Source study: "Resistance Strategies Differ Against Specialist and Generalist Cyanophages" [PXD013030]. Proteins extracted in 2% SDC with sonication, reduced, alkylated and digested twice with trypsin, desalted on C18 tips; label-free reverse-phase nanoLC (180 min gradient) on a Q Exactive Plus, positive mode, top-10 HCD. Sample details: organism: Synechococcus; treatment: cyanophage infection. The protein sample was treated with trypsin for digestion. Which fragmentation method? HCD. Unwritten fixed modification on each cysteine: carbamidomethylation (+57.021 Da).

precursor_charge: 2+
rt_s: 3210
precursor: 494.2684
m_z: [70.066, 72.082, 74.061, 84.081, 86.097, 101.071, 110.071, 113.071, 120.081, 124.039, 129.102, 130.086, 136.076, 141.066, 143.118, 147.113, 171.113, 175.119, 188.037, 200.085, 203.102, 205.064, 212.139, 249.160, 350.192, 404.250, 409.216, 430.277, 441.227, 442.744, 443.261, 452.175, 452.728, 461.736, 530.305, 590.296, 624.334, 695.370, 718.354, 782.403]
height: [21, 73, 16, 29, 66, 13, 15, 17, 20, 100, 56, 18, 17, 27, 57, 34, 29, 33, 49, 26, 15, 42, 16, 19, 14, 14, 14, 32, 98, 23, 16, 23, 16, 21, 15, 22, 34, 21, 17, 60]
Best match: GLVQM[+15.9949]GPAAK (confident)
Modified residues: oxidation on M5 | Formula: C42H74N12O13S | Share of listed intensity explained: 37% | Bonds covered: 5 of 9 | Precursor neutral mass: 986.522 Da | Stretches of unproven order: G1-L2, G6-A9
Peak annotations: {"147.113": "y1", "443.261": "y5", "590.296": "y6", "718.354": "y7", "409.216": "y8++", "171.113": "b2", "129.102": "y1-H2O", "130.086": "y1-NH3", "143.118": "a2", "70.066": "immonium P", "72.082": "immonium V", "84.081": "immonium K-NH3", "86.097": "immonium L/I", "101.071": "immonium Q"}
Another precursor seems to contribute: GM[+15.9949]SAGYSGIK (2+, m/z 493.73): b2 205.064, y4 404.250, y6 624.334, y7 695.370, y8 782.403